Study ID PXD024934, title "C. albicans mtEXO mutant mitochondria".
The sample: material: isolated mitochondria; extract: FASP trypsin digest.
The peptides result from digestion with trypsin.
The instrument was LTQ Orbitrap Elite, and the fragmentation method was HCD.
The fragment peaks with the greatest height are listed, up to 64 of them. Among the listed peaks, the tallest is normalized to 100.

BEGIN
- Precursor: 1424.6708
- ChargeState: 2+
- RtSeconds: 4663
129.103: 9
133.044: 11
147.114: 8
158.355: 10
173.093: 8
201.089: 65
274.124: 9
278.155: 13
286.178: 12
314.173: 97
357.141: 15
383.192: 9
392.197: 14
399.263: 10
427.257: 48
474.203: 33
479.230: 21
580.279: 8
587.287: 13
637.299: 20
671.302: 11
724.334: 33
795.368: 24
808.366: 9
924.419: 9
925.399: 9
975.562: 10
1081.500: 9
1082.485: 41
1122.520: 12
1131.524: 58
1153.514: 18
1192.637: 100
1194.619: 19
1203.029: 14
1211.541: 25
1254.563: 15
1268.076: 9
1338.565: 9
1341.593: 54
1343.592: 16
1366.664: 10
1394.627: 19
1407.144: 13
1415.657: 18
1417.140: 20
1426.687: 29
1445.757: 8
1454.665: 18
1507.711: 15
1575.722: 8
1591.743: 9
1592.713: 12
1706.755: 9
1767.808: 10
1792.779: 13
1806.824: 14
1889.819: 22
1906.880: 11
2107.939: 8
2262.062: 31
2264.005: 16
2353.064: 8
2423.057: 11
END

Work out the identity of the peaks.
y1 +K = 147.114 | y2 +M = 278.155 | y3 +N = 392.197 | y4 +S = 479.230 | y5 +T = 580.279 | y6 +G = 637.299 | y7 +S = 724.334 | y8 +A = 795.368 | y9 +E = 924.419 | y11 +GT = 1082.485 | y12 +A = 1153.514 | y13 +T = 1254.563 | y14 +S = 1341.593 | y14^2 = 671.302 | y15 +I = 1454.665 | y16 +H = 1591.743 | y21 = 2107.939 | y23 +PG = 2262.062 | y23^2 = 1131.524 | y24^2 +C[Carbamidomethyl] = 1211.541 | y25^2 +I = 1268.076 | b2 +AE = 201.089 | b3 +I = 314.173 | b4 +I = 427.257 | b5 +C[Carbamidomethyl] = 587.287 | b13 = 1394.627 | b14 +I = 1507.711 | y1-H2O = 129.103 | y23-H2O^2 = 1122.520 | y24-NH3^2 = 1203.029 | b9-H2O = 925.399 | b18-NH3 = 1806.824 | b19-H2O = 1906.880 | b24-NH3 = 2353.064 | a2 = 173.093 | a3 = 286.178 | a4 = 399.263 | p-H2O^2 = 1415.657 | int. IC[Carbamidomethyl] = 274.124 | int. PGSD = 357.141 | imm(C(cam)) = 133.044

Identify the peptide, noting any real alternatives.
AEIIC[Carbamidomethyl]PGSDLSNHISTAGTEASGTSNMK (very high)